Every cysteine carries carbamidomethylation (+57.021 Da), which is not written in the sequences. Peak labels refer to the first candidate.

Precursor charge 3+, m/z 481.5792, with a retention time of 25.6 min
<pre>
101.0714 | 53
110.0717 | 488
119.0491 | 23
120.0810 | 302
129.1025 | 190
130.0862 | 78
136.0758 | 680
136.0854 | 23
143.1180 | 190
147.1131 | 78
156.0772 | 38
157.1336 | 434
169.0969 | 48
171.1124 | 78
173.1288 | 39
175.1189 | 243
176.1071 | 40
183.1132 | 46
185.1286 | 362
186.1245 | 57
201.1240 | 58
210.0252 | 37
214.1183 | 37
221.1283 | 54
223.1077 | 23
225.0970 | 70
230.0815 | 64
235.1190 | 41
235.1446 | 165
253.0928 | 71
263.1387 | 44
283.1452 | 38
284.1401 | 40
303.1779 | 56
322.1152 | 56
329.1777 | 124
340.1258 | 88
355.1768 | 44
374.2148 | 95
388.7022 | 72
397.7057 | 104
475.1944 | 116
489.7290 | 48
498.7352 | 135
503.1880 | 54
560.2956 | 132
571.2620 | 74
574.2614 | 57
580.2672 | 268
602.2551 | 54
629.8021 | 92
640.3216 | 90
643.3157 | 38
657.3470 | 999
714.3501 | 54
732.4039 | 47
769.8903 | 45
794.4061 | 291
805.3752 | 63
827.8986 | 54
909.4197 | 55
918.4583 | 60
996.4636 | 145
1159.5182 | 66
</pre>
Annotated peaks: 175.12 (y1 +R); 303.18 (y2 +Q); 283.15 (y4²⁺ +DF); 1159.52 (y9); 580.27 (y9²⁺); 629.80 (y10²⁺ +V); 185.13 (b2 +LA); 571.26 (y9-H2O²⁺); 157.13 (a2); 101.07 (Q immonium); 120.08 (F immonium); 136.08 (Y immonium)
Candidate peptides:
1) LAVAYSCLDFQR (prob. 30%)
Measured neutral mass: 1441.716 Da

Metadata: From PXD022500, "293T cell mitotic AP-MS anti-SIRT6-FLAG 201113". Sample origin: Homo sapiens. Protease: trypsin. Instrument: Q Exactive HF; fragmentation: HCD.